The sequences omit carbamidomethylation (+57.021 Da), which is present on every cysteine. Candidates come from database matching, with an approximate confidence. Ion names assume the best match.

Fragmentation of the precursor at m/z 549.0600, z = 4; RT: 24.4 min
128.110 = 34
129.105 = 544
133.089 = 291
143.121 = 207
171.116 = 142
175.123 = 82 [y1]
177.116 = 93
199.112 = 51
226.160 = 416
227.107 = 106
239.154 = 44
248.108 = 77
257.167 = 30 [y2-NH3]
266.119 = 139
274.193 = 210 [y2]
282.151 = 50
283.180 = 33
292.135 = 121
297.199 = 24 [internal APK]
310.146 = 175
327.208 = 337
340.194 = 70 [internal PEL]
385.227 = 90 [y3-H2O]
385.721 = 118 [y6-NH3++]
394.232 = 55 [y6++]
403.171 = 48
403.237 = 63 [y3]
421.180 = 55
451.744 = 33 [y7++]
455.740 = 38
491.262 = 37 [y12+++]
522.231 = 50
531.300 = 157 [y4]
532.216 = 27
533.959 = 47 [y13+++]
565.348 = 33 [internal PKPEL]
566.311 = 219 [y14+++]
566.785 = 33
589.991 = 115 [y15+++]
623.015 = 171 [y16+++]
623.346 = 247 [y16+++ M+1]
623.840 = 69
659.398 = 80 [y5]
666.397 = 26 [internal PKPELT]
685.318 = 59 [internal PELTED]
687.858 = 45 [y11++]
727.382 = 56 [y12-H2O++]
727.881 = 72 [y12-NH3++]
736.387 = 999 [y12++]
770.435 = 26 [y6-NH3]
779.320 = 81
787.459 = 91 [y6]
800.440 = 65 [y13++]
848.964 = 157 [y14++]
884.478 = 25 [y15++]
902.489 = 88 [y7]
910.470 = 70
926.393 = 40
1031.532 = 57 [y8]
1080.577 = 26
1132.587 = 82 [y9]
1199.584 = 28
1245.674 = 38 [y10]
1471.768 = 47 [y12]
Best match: (+42.01)-RKVAPKPELTEDQKQEVR [near certain, 99%]
Precursor mass error: +8.9 ppm
Share of listed intensity explained: 53%
Protein match: Centrin-1 (CETN1, Q12798)
Protein's organism: Homo sapiens
Measured neutral mass: 2192.211 Da
Residues the ladder does not order: R1-K2

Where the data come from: Sampled organism(s): Homo sapiens. Cleavage enzyme: trypsin. Precursor fragmentation: HCD.